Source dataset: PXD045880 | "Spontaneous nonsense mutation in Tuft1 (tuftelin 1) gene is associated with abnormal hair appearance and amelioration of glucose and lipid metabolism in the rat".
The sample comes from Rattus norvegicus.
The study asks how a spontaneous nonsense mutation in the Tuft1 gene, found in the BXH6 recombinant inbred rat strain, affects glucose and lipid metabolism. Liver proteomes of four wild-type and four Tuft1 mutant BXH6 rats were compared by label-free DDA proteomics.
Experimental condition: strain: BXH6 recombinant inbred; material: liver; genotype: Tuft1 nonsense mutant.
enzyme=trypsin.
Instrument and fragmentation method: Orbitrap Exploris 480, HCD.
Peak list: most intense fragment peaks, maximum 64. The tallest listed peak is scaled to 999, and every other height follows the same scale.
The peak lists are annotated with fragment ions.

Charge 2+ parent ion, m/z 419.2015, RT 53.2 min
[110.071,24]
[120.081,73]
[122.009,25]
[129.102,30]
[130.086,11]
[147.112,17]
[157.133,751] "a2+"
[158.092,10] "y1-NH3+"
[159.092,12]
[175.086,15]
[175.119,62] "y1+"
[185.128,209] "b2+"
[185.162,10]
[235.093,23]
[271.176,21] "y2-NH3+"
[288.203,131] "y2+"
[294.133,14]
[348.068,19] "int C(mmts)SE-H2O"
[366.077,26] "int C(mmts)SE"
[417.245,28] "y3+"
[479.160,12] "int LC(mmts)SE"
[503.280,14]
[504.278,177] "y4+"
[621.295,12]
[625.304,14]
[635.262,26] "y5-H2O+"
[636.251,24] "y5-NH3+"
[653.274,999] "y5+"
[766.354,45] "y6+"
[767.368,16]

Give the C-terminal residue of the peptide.
That is arginine (R).

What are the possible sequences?
ALC(mmts)SELR [99%]

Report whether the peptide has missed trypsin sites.
No.

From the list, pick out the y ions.
y1, y2, y3, y4, y5 and y6.